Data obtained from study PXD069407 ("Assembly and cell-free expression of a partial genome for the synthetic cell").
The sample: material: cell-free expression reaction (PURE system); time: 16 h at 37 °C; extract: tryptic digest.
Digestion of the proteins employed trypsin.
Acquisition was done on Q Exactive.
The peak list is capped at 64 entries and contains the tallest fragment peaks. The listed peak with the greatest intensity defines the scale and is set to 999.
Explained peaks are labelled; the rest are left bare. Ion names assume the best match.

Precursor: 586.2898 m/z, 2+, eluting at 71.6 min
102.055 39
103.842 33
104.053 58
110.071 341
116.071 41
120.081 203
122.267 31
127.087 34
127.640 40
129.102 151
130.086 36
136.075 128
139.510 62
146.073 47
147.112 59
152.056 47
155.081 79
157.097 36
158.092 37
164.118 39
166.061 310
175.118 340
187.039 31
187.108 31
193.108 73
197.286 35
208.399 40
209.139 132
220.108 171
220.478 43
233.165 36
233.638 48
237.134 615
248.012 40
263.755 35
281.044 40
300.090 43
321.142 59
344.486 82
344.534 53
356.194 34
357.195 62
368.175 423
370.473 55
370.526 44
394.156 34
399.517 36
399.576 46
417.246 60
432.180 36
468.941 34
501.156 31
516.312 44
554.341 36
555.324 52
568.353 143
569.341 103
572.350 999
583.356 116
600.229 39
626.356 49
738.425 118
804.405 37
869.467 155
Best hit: none found
Measured neutral mass: 1170.565 Da